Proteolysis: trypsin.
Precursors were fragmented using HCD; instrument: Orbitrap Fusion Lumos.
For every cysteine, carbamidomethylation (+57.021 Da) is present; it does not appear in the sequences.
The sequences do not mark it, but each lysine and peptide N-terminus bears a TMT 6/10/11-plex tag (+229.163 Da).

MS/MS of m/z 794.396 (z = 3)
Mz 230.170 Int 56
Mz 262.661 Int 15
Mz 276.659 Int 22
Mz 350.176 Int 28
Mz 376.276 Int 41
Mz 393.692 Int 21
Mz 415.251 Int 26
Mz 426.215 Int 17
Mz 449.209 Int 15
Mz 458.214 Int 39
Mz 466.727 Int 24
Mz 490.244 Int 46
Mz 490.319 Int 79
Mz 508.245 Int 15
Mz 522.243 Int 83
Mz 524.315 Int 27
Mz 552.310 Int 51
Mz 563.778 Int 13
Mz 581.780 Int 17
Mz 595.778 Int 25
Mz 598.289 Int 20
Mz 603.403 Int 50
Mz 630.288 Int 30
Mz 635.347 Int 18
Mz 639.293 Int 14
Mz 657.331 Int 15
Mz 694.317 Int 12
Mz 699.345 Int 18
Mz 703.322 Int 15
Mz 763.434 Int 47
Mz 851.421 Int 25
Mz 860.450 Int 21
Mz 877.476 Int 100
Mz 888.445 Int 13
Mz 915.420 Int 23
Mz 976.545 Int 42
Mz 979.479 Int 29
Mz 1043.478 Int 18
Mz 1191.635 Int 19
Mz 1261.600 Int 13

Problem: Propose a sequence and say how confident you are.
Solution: GQHM(+15.99)SEQFSQVNCLNK (near certain, 99%)

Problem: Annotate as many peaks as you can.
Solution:
m/z 230.170: whole tag
m/z 276.659: b3++
m/z 350.176: b4++
m/z 376.276: y1
m/z 393.692: b5++
m/z 415.251: b2
m/z 449.209: b6-H2O++
m/z 458.214: b6++
m/z 490.319: y2
m/z 522.243: b7++
m/z 524.315: a3
m/z 552.310: b3
m/z 595.778: b8++
m/z 603.403: y3
m/z 630.288: b9-H2O++
m/z 635.347: b4-CH4SO
m/z 639.293: b9++
m/z 694.317: b10-H2O++
m/z 699.345: b4
m/z 703.322: b10++
m/z 763.434: y4
m/z 851.421: b6-CH4SO
m/z 860.450: y5-NH3
m/z 877.476: y5
m/z 915.420: b6
m/z 976.545: y6
m/z 979.479: b7-CH4SO
m/z 1043.478: b7
m/z 1191.635: y8

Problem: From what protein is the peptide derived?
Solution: Glutathione S-transferase theta-2 (Gstt2, Q61133), residues 38 to 53.